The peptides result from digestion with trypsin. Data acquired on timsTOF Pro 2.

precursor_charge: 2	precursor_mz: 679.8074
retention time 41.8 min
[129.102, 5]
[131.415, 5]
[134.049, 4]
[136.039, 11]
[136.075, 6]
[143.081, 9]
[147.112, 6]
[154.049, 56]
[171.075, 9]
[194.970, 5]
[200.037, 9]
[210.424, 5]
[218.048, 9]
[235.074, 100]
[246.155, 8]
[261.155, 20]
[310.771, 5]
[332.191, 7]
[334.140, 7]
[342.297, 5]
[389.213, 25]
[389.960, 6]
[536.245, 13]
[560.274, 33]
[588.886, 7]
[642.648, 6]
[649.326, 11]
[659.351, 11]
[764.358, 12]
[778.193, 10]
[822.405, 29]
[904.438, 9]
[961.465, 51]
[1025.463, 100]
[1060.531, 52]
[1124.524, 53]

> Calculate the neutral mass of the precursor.
1357.600 Da, from (m/z − 1.00728) × 2.

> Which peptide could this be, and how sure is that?
SM[+15.9949]VGGFDIM[+15.9949]GAGGK
P(correct): 99%

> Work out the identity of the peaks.
ion	m/z
y1-H2O	129.102
y1	147.112
b2-CH4SO	171.075
b2	235.074
y3	261.155
y4	332.191
b3	334.140
y5	389.213
y6	536.245
y7	649.326
y8	764.358
y11-CH4SO	961.465
y11	1025.463
y12-CH4SO	1060.531
y12	1124.524

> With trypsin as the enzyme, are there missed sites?
Zero.

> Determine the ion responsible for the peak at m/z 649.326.
The ion observed at m/z 649.326 is y7. It represents the last 7 residues (IMGAGGK), charge 1+.

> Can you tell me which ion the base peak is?
m/z 235.074 is labelled b2, which refers to the first 2 residues (SM), charge 1+.

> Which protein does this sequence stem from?
Beta/gamma crystallin 'Greek key' domain-containing protein (GSPATT00034160001, A0C1L6), residues 424 to 437; number of other genes with the same peptide: 1.